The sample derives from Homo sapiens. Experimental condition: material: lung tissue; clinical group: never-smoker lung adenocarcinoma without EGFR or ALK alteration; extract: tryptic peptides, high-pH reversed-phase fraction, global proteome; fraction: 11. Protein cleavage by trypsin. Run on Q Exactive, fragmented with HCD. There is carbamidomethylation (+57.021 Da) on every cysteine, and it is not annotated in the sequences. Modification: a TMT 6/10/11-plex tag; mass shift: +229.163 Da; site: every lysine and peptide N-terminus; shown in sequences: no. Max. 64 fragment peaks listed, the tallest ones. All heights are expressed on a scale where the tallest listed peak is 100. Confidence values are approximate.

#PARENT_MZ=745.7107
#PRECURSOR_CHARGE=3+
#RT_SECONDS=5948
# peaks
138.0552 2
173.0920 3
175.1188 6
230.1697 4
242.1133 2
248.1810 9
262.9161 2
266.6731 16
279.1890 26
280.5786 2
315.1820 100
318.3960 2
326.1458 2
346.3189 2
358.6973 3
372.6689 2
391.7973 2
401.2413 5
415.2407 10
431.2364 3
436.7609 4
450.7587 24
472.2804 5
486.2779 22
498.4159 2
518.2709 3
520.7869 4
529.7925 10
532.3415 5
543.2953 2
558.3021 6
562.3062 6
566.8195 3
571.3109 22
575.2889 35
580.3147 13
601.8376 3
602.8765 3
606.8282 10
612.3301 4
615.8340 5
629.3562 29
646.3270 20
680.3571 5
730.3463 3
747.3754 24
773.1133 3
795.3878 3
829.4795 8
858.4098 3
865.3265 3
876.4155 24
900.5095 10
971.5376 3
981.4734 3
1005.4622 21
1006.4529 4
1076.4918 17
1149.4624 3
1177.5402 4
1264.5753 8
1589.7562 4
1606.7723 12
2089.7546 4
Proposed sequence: RAGN(deam)SLAASTAEETAGSAQGR
Reliability: 0.98
Precursor mass error: +0.6 ppm | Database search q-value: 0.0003
Interpreted peaks:
- 173.0920: internal-TA
- 175.1188: y1
- 230.1697: cleaved tag
- 315.1820: b4^2+
- 358.6973: b5^2+
- 415.2407: b6^2+
- 431.2364: y4
- 450.7587: b7^2+
- 486.2779: b8^2+
- 518.2709: y5
- 520.7869: b9-18^2+
- 529.7925: b9^2+
- 571.3109: b10-18^2+
- 575.2889: y6
- 580.3147: b10^2+
- 606.8282: b11-18^2+
- 612.3301: b4-17
- 615.8340: b11^2+
- 629.3562: b4
- 646.3270: y7
- 680.3571: b12^2+
- 730.3463: y8-17
- 747.3754: y8
- 829.4795: b6
- 858.4098: y9-18
- 876.4155: y9
- 900.5095: b7
- 971.5376: b8
- 1005.4622: y10
- 1076.4918: y11
- 1177.5402: y12
- 1264.5753: y13
- 1589.7562: y17-17
- 1606.7723: y17